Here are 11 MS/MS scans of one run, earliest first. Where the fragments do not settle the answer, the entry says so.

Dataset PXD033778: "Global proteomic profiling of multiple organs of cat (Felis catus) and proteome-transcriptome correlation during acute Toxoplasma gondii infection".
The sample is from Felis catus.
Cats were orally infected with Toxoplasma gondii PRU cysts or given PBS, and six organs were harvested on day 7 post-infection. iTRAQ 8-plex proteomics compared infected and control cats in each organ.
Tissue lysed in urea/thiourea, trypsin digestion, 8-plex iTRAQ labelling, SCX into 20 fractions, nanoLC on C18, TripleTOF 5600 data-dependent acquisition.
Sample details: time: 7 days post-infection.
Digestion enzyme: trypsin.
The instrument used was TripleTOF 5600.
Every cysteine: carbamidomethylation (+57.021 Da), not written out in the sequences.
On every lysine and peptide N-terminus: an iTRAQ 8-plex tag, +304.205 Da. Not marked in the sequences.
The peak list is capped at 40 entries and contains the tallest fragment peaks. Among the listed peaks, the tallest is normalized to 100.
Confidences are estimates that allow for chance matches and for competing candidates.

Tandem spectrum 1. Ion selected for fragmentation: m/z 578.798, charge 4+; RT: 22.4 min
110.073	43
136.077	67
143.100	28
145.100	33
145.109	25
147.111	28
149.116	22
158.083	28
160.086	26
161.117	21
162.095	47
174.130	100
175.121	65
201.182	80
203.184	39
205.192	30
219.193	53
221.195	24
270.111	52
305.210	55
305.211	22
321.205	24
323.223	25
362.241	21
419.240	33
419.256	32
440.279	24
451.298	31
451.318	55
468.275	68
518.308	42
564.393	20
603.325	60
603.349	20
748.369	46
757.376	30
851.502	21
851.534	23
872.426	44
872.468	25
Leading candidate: no peptide assigned

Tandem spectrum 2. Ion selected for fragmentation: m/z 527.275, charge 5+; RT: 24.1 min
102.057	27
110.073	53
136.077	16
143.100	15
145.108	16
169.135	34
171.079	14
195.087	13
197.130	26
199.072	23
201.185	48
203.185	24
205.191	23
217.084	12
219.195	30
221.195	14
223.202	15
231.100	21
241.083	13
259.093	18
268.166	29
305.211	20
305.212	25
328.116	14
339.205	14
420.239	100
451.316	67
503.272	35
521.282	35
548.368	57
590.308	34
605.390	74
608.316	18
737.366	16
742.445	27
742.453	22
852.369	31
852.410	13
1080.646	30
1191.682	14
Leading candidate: DTSEDTEELVEPVAAHGPK
Conf.: 99%
Other candidates: none in contention
Bond coverage: 9 of 18; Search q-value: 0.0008; Order not fixed by the main ion series: D5-E11, P12-A15
Peak assignments:
451.316  y1
548.368  y2
605.390  y3
742.453  y4
1080.646  y8
420.239  b1
521.282  b2
608.316  b3
737.366  b4
1191.682  y9-H2O
503.272  b2-H2O
590.308  b3-H2O
195.087  internal HG
241.083  internal EE-H2O
259.093  internal EE
268.166  internal PVA
110.073  Imm-H
305.211  intact tag

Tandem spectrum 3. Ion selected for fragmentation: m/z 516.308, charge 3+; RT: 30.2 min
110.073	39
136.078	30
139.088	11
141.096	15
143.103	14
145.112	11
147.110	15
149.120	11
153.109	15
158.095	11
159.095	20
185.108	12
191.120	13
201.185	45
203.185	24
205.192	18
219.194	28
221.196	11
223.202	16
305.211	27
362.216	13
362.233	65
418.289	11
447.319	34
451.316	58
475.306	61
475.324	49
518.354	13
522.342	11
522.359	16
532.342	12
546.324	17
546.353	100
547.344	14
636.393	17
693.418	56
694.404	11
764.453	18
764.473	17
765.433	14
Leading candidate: GIAFAFNAK
Conf.: 99%
Other candidates: none in contention
Bond coverage: 8 of 8; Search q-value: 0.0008; Order not fixed by the main ion series: none
Peak assignments:
451.316  y1
522.359  y2
636.393  y3
362.233  b1
475.324  b2
546.353  b3
693.418  b4
764.453  b5
447.319  a2
518.354  a3
305.211  intact tag

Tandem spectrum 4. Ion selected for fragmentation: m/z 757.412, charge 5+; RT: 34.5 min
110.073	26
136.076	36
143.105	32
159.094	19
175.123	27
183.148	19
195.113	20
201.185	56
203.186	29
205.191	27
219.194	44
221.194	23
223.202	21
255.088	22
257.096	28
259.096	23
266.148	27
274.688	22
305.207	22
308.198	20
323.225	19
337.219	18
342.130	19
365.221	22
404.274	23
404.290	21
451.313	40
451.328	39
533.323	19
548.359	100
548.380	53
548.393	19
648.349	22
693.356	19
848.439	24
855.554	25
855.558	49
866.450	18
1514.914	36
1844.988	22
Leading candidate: VEDEAPPRPPLPELYSPEDQPPAVPPLPK
Conf.: 90%
Other candidates: none in contention
Bond coverage: 9 of 28; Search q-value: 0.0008; Order not fixed by the main ion series: E4-A5, P6-E13, Y15-V24, P25-L27
Peak assignments:
451.313  y1
548.380  y2
274.688  y2++
855.558  y5
404.274  b1
533.323  b2
648.349  b3
848.439  b5
866.450  b13++
1844.988  b14
266.148  internal APP
308.198  internal PPL
342.130  internal PED
136.076  Imm-Y

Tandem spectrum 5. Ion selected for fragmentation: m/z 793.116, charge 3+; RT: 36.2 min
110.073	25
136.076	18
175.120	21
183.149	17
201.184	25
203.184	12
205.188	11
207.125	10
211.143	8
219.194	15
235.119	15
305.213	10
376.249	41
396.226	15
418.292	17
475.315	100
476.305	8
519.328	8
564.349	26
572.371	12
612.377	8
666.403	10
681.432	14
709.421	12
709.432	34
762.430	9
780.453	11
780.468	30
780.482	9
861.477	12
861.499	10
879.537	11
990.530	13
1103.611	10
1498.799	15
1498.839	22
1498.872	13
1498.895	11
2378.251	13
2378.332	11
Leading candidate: AVPHAVPLGQIEVFQALQR
Conf.: 90%
Other candidates: none in contention
Bond coverage: 11 of 18; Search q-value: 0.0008; Order not fixed by the main ion series: P7-Q10, F14-Q18
Peak assignments:
175.120  y1
762.430  y6
861.499  y7
990.530  y8
1103.611  y9
1498.839  y13
376.249  b1
475.315  b2
572.371  b3
709.432  b4
780.468  b5
879.537  b6
1498.872  b12-H2O
681.432  a4
183.149  internal PL-CO
207.125  internal PH-CO
211.143  internal PL
235.119  internal PH
396.226  internal PLGQ
110.073  Imm-H
305.213  intact tag

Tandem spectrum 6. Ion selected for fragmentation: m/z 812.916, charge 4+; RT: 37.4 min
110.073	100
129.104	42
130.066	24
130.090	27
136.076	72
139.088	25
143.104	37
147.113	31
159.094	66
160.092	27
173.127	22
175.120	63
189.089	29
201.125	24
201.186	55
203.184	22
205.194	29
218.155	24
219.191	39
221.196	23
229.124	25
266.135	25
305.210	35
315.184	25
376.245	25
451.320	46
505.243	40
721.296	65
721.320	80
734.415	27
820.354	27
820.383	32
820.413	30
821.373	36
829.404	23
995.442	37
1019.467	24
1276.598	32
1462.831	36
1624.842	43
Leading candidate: SSPDEPLKWQYVDQFVSESEGGR
Conf.: 80%
Other candidates: anything else 20%
Peak assignments:
175.120  y1
505.243  y5
721.320  y7
820.383  y8
820.413  b5
1462.831  b8
1624.842  prec++
136.076  Imm-Y
159.094  Imm-W

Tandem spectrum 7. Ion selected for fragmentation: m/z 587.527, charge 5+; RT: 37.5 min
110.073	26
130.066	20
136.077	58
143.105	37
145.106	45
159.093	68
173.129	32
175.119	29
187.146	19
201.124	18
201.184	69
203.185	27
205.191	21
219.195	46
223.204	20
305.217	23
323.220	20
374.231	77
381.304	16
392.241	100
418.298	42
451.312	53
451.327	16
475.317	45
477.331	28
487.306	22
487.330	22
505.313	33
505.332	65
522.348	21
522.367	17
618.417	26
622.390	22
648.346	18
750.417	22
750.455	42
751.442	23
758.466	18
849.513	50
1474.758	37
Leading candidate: SILGTLTVEQIYQDRDQFAK
Conf.: 90%
Other candidates: none in contention
Bond coverage: 6 of 19; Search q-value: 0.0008; Order not fixed by the main ion series: G4-I11, Y12-F18
Peak assignments:
451.312  y1
522.348  y2
1474.758  y9
392.241  b1
505.332  b2
618.417  b3
487.306  b2-H2O
758.466  b5-H2O
477.331  a2
136.077  Imm-Y

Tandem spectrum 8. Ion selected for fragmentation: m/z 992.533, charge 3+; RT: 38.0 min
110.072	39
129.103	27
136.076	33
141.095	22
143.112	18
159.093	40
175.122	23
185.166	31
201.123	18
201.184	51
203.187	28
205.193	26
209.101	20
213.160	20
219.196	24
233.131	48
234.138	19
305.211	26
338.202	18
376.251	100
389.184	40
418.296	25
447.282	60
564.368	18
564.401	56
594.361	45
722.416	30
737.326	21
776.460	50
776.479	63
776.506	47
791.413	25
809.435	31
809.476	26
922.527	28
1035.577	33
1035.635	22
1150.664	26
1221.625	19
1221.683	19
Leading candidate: AAFQSLLDAQADEAVLDHPDLK
Conf.: 90%
Other candidates: none in contention
Bond coverage: 9 of 21; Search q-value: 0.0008; Order not fixed by the main ion series: L7-A9, Q10-H18, P19-D20, L21-K22
Peak assignments:
564.401  y2
776.479  y4
376.251  b1
447.282  b2
594.361  b3
722.416  b4
809.435  b5
922.527  b6
1221.683  b9
110.072  Imm-H
305.211  intact tag

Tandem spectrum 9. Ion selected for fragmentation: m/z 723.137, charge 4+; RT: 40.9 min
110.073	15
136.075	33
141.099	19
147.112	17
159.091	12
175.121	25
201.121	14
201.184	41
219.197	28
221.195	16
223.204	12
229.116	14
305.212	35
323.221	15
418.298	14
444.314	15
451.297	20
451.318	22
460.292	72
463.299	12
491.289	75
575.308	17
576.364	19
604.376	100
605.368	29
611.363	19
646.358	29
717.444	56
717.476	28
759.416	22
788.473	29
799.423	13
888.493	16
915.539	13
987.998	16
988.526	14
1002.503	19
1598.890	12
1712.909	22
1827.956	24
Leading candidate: WLLAQFNDYKNELADLATR
Conf.: 85%
Other candidates: anything else 15%
Bond coverage: 9 of 18; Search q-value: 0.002; Order not fixed by the main ion series: L3-N7, D8-K10, E12-L13, L16-T18
Peak assignments:
175.121  y1
460.292  y4
575.308  y5
646.358  y6
888.493  y8
1002.503  y9
1712.909  y12
491.289  b1
604.376  b2
463.299  a1
201.121  internal DL-CO
229.116  internal DL
136.075  Imm-Y
159.091  Imm-W
305.212  intact tag

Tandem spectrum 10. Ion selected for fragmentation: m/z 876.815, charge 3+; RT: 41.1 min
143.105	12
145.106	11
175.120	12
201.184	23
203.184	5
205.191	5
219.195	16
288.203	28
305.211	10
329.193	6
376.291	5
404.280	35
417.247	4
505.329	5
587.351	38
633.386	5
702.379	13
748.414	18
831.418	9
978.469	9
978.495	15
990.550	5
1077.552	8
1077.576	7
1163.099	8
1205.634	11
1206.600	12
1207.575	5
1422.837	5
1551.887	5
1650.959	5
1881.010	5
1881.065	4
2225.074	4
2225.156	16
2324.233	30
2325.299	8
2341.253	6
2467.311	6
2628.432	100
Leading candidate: VTQDELKEVFEDAVEIR
Conf.: 99%
Other candidates: none in contention
Bond coverage: 14 of 16; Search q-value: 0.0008; Order not fixed by the main ion series: E5-L6, A13-V14
Peak assignments:
175.120  y1
288.203  y2
417.247  y3
587.351  y5
702.379  y6
831.418  y7
978.495  y8
1077.552  y9
1206.600  y10
1881.010  y13
2225.156  y16
404.280  b1
505.329  b2
633.386  b3
748.414  b4
990.550  b6
1422.837  b7
1551.887  b8
1650.959  b9
2341.253  b15
2324.233  b15-NH3
376.291  a1
2628.432  prec
305.211  intact tag

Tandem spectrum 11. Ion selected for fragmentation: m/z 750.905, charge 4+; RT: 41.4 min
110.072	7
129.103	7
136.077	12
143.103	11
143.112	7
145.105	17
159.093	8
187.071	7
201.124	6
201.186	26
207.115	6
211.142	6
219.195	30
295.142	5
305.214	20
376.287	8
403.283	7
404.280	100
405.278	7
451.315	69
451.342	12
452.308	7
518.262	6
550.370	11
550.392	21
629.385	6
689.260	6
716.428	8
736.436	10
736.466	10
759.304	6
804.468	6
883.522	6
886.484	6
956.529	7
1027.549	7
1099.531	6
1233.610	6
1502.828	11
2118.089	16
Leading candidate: no peptide assigned